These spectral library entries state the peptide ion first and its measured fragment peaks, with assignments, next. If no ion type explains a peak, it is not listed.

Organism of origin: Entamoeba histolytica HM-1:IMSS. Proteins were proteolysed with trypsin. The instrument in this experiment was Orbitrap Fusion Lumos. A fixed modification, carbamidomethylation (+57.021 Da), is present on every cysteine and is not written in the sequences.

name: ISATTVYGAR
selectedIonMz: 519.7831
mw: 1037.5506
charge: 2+
peaks:
  136.076: 260  # imm(Y)
  158.093: 38  # y1-NH3
  173.128: 364  # a2
  175.119: 191  # y1
  183.113: 333  # b2-H2O
  201.124: 303  # b2
  242.114: 48  # SAT-H2O internal
  254.150: 184  # b3-H2O
  260.124: 27  # SAT internal
  303.177: 94  # y3
  355.197: 39  # b4-H2O
  410.720: 38  # y8-H2O^2
  449.215: 73  # y4-NH3
  454.234: 34  # y9-H2O^2
  466.241: 318  # y4
  548.279: 40  # y5-NH3
  565.309: 281  # y5
  666.356: 428  # y6
  767.403: 431  # y7
  820.426: 51  # y8-H2O
  838.440: 702  # y8
  907.464: 146  # y9-H2O
  925.472: 999  # y9
Est. probability: 99%

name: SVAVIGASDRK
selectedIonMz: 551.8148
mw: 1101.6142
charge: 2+
peaks:
  129.102: 56  # y1-H2O
  143.118: 143  # VA-CO internal
  147.113: 35  # y1
  159.113: 513  # a2
  171.113: 109  # VA internal
  185.165: 61  # VI-CO internal
  187.108: 463  # b2
  213.160: 22  # VI internal
  240.135: 25  # b3-H2O
  258.145: 880  # b3
  270.180: 15  # VAV internal
  284.197: 26  # AVI internal
  286.188: 11  # y2-NH3
  303.214: 123  # y2
  317.170: 28  # y6^2
  329.218: 160  # a4
  339.203: 31  # b4-H2O
  341.218: 12  # AVIG internal
  357.213: 301  # b4
  373.711: 138  # y7^2
  423.247: 50  # y8^2
  442.306: 12  # a5
  458.764: 137  # y9^2
  470.297: 10  # b5
  505.275: 48  # y4
  576.309: 109  # y5
  615.321: 26  # y6-H2O
  616.308: 26  # y6-NH3
  633.331: 999  # y6
  728.403: 24  # y7-H2O
  729.392: 30  # y7-NH3
  746.414: 965  # y7
  845.483: 254  # y8
  898.506: 12  # y9-H2O
  916.519: 388  # y9
Est. probability: 99%

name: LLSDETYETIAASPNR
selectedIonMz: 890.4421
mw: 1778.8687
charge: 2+
peaks:
  175.071: 30  # SD-CO internal
  175.119: 107  # y1
  199.180: 949  # a2
  201.123: 44  # LS internal
  203.066: 141  # SD internal
  213.087: 44  # ET-H2O internal
  215.139: 35  # TI internal
  227.175: 440  # b2
  231.098: 49  # ET internal
  237.124: 25  # TY-CO internal
  245.077: 72  # DE internal
  265.119: 36  # TY internal
  272.135: 23  # y2-NH3
  293.113: 53  # YE internal
  298.140: 42  # LSD-H2O internal
  314.100: 25  # SDE-H2O internal
  314.207: 89  # b3
  316.149: 52  # LSD internal
  328.114: 59  # DET-H2O internal
  332.109: 185  # SDE internal
  346.125: 51  # DET internal
  369.188: 139  # y3-NH3
  376.149: 46  # ETY-H2O internal
  386.215: 370  # y3
  394.160: 48  # ETY internal
  411.225: 37  # b4-H2O
  429.235: 78  # b4
  433.157: 122  # SDET internal
  445.193: 139  # LSDE internal
  456.220: 58  # y4-NH3
  473.246: 567  # y4
  530.282: 49  # a5
  540.267: 44  # b5-H2O
  544.283: 453  # y5
  558.277: 47  # b5
  598.296: 36  # y6-NH3
  615.320: 960  # y6
  641.315: 90  # b6-H2O
  659.325: 55  # b6
  728.404: 404  # y7
  804.380: 39  # b7-H2O
  811.436: 26  # y8-H2O
  822.387: 36  # b7
  829.452: 742  # y8
  881.428: 23  # prec-H2O^2
  933.419: 24  # b8-H2O
  940.486: 75  # y9-H2O
  951.429: 24  # b8
  958.494: 873  # y9
  1034.467: 87  # b9-H2O
  1052.482: 28  # b9
  1103.545: 49  # y10-H2O
  1121.557: 943  # y10
  1147.550: 27  # b10-H2O
  1204.595: 61  # y11-H2O
  1222.606: 753  # y11
  1333.638: 71  # y12-H2O
  1351.648: 298  # y12
  1448.670: 32  # y13-H2O
  1466.674: 279  # y13
  1535.695: 103  # y14-H2O
  1553.707: 999  # y14
  1666.789: 46  # y15
Est. probability: 99%